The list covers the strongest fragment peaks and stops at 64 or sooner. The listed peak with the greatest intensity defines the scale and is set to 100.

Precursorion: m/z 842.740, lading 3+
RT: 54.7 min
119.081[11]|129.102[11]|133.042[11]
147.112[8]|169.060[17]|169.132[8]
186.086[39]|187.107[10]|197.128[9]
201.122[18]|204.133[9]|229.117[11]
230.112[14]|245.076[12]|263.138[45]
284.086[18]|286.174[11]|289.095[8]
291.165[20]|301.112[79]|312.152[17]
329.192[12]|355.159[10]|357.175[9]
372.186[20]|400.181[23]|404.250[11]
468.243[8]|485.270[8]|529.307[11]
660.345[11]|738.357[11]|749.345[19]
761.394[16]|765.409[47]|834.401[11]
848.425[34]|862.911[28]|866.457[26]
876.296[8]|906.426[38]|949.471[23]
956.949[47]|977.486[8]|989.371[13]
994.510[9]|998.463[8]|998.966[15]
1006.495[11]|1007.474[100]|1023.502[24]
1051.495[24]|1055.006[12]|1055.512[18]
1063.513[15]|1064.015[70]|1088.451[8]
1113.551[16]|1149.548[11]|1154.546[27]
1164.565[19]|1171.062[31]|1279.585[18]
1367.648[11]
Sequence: no reliable match
Observed mass: 2525.198 Da

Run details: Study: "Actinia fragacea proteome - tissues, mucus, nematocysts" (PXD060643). This sample is of Actinia fragacea origin. Sample details: extract: SDT buffer protein extract, trypsin digest. The protease used was trypsin. Fragmentation: HCD; instrument: Q Exactive HF.